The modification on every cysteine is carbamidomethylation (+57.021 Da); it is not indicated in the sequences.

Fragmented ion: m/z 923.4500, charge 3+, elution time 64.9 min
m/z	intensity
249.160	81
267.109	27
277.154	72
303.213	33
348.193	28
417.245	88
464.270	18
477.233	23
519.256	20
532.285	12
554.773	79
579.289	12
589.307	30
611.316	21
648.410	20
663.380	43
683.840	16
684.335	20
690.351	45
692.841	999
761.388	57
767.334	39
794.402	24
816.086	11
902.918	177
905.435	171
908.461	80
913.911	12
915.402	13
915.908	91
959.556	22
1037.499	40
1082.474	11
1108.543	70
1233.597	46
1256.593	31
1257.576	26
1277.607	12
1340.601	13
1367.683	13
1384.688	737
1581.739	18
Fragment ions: y2 +RK at 303.213, y4 +ND at 532.285, y5 +G at 589.307, y6 +T at 690.351, y7 +A at 761.388, y8 +F at 908.461, y9 +E at 1037.499, y9(2+) at 519.256, y10 +A at 1108.543, y10(2+) at 554.773, y11(2+) +L at 611.316, y12 +Y at 1384.688, y12-H2O(2+) at 683.840, y12-NH3(2+) at 684.335, internal YL-CO at 249.160, internal YL at 277.154, internal YLA at 348.193, internal YLAE at 477.233
Call: [Acetyl]-YYKMKGDYHRYLAEFATGNDRK
Conf.: 90%
Lower-ranked matches: nothing close
Mass error: +3.8 ppm
Matched intensity: 43%
Protein match: 14-3-3 protein epsilon (YWHAE, P62258)
Location: 121-142
Protein's organism: Homo sapiens
Residues the ladder does not order: Y1-R10, N19-D20, R21-K22

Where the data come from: Organism(s): Homo sapiens. Recorded for this sample: material: glioblastoma cell line cells. Precursor fragmentation: HCD.